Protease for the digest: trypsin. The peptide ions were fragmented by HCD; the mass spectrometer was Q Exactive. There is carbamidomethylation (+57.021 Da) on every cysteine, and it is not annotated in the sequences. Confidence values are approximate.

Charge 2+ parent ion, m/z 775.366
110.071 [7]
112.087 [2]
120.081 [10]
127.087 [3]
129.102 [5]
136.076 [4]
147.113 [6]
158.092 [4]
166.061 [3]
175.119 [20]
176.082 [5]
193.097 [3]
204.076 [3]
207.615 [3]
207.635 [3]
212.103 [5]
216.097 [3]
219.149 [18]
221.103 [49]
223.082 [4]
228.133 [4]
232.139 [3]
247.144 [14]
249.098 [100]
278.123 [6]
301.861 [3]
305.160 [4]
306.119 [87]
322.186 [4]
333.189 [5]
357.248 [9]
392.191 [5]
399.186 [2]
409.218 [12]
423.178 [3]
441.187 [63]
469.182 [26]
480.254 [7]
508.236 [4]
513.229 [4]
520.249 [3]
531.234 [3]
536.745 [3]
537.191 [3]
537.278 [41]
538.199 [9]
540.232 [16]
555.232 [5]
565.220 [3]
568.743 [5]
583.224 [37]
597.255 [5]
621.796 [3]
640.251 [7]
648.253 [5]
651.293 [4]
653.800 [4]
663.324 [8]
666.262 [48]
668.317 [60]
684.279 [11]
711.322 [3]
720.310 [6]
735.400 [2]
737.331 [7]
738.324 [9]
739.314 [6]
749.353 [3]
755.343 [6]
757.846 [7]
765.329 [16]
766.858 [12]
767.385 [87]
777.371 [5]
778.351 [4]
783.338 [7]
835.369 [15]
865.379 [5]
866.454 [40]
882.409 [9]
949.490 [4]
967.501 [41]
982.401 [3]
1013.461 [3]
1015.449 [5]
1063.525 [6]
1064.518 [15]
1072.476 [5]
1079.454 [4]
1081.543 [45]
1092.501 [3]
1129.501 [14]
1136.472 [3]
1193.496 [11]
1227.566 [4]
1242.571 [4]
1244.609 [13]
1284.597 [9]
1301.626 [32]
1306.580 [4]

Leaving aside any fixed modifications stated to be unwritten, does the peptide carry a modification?
Yes: cyclisation to pyroglutamate on the N-terminus.

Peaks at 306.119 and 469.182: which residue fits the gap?
The peaks are 163.063 apart, matching tyrosine (Y) with residue mass 163.063.

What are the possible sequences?
[Gln->pyro-Glu]-QHGYNTVVMGASFR - 99%

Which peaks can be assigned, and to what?
110.071 is imm. H, 112.087 is imm. R-NH3, 120.081 is imm. F, 136.076 is imm. Y, 158.092 is y1-NH3, 175.119 is y1, 216.097 is int(NT), 221.103 is a2, 249.098 is b2, 278.123 is a3, 305.160 is y2-NH3, 306.119 is b3, 322.186 is y2, 392.191 is y3-NH3, 409.218 is y3, 441.187 is a4, 469.182 is b4, 480.254 is y4, 520.249 is y5-NH3, 537.278 is y5, 555.232 is a5, 583.224 is b5, 651.293 is y6-NH3, 666.262 is b6-H2O, 668.317 is y6, 684.279 is b6, 755.343 is a7, 765.329 is b7-H2O, 767.385 is y7, 783.338 is b7, 865.379 is b8-NH3, 866.454 is y8, 882.409 is b8, 949.490 is y9-H2O, 967.501 is y9, 1063.525 is y10-H2O, 1064.518 is y10-NH3, 1081.543 is y10, 1244.609 is y11, 1284.597 is y12-NH3, 1301.626 is y12